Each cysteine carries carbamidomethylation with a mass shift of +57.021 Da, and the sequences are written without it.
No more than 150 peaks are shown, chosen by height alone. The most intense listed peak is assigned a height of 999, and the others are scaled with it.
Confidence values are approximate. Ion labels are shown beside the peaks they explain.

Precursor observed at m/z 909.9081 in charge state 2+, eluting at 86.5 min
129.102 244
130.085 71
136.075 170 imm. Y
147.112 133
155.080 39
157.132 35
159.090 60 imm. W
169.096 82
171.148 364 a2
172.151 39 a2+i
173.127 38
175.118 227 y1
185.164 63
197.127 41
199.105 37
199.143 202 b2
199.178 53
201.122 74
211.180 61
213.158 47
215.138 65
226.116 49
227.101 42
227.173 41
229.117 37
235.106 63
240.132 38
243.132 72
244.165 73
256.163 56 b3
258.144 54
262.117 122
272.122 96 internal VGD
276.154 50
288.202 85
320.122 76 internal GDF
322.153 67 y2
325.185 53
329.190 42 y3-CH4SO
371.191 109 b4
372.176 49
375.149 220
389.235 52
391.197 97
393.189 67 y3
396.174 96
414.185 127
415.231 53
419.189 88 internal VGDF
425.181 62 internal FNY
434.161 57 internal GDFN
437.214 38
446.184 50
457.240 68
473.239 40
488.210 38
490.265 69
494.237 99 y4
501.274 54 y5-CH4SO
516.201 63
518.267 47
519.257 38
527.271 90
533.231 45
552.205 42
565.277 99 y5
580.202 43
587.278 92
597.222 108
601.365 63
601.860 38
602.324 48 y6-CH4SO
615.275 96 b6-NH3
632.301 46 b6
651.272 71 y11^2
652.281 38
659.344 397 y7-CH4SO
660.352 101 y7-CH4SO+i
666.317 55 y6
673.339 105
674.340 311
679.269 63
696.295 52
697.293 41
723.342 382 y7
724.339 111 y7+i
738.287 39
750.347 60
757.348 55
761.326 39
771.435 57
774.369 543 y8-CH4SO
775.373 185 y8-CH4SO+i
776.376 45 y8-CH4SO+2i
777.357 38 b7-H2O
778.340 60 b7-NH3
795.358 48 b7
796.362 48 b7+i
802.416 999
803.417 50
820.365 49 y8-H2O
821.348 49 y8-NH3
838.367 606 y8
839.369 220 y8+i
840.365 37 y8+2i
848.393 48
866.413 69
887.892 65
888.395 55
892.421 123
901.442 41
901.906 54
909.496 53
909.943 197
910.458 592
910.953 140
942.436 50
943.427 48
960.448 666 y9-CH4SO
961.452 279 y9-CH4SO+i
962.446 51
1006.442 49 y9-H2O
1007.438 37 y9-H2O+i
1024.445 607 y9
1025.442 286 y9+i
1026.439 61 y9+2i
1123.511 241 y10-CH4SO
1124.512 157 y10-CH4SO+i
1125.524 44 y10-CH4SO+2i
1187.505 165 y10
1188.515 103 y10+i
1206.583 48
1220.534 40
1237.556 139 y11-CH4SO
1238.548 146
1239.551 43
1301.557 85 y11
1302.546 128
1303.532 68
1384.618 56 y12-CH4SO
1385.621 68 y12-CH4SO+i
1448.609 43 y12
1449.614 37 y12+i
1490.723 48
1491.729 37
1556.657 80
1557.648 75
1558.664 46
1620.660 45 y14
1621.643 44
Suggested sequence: VVGDFNYWDGTATAM(ox)R
Match confidence: 99%
Modified residues: oxidation on M15
Formula: C80H115N21O26S
Monoisotopic mass: 1817.8043 Da
Precursor error: -1.4 ppm
Share of listed intensity explained: 52%
Backbone bonds with an ion: 14 of 15
Neutral mass: 1817.802 Da
Stretches of unproven order: none

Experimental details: Proteins were cut into peptides with trypsin. Instrument: Q Exactive Plus, HCD.